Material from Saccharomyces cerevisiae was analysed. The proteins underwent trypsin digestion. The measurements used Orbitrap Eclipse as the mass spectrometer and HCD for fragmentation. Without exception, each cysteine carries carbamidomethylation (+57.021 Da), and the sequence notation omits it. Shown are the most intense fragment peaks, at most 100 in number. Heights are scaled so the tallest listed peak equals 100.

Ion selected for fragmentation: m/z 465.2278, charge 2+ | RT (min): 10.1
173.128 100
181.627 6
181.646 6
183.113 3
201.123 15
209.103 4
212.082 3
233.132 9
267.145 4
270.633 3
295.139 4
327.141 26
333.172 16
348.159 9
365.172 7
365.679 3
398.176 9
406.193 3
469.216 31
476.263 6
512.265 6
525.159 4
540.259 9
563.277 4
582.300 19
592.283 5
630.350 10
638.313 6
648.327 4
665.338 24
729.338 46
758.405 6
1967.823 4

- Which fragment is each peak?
  327.141 y3 +HGN, 398.176 y4 +A, 469.216 y5 +A, 582.300 y6 +I, 729.338 y7 +M[+15.9949], 365.172 y7^2+, 201.123 b2 +TV, 348.159 b3 +M[+15.9949], 665.338 y7-CH4SO, 333.172 y7-CH4SO^2+, 406.193 y8-NH3^2+, 183.113 b2-H2O, 173.128 a2, 209.103 AH internal

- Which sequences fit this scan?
  TVM[+15.9949]IAAHGN
Confidence: secure, 99%
Could also be: none

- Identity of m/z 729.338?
  m/z 729.338 is labelled y7, which refers to the last 7 residues (MIAAHGN), charge 1+.

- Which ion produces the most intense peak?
  It is a2 at m/z 173.128: the first 2 residues (TV), charge 1+, minus CO.